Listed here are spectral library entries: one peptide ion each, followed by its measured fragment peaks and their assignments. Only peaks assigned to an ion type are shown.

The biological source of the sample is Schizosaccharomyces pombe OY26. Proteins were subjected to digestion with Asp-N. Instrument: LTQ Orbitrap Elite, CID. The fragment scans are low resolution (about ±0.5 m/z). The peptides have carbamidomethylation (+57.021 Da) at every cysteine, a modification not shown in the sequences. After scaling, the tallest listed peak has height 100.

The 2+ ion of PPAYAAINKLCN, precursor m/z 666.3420
266.30|32 = b3;
275.09|31 = y2-18;
293.07|52 = y2;
401.25|33 = a4;
429.28|45 = b4;
500.29|53 = b5;
516.34|38 = y4-18;
520.37|35 = b10(2+);
534.43|36 = y4;
569.72|34 = y10(2+);
571.45|86 = b6;
684.35|100 = b7;
761.49|52 = y6;
762.50|33 = y6 13C;
798.56|68 = b8;
799.49|28 = b8 13C;
832.44|65 = y7;
903.44|41 = y8;
926.56|74 = b9;
927.51|36 = b9 13C;
1021.56|34 = b10-18;
1039.77|74 = b10;
1040.64|36 = b10 13C
Certainty: 99%

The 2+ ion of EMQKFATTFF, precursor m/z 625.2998
313.18|54 = y2;
515.40|67 = y4;
646.32|30 = b5-18;
664.36|36 = b5;
717.39|100 = b6-18;
733.37|37 = y6;
735.38|40 = b6;
818.40|36 = b7-18;
836.40|42 = b7;
861.34|21 = y7;
919.48|27 = b8-18;
937.54|29 = b8;
1066.50|29 = b9-18
Certainty: 99%

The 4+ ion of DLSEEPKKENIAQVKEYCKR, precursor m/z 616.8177
201.05|4 = a2;
591.41|6 = y9(2+);
626.43|2 = y4;
674.26|3 = y16(3+);
705.14|3 = y11(2+);
717.50|10 = y17(3+);
746.48|100 = y18(3+);
755.32|3 = y5;
764.30|2 = b19(3+);
769.68|2 = y12(2+);
833.70|2 = y13(2+)
Certainty: 99%

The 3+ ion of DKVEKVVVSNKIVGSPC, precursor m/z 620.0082
276.02|45 = y2;
402.15|6 = y4-18;
420.05|3 = y4;
472.25|5 = b4;
519.23|4 = y5;
581.94|11 = y16(3+);
670.47|10 = b12(2+);
699.39|9 = b6;
720.29|52 = b13(2+);
782.90|10 = b15-18(2+);
792.33|100 = b15(2+);
798.59|13 = b7;
799.61|6 = b7 13C;
808.12|15 = y15(2+);
897.47|14 = b8;
898.51|5 = b8 13C;
961.49|6 = y9;
962.43|3 = y9 13C
Certainty: 99%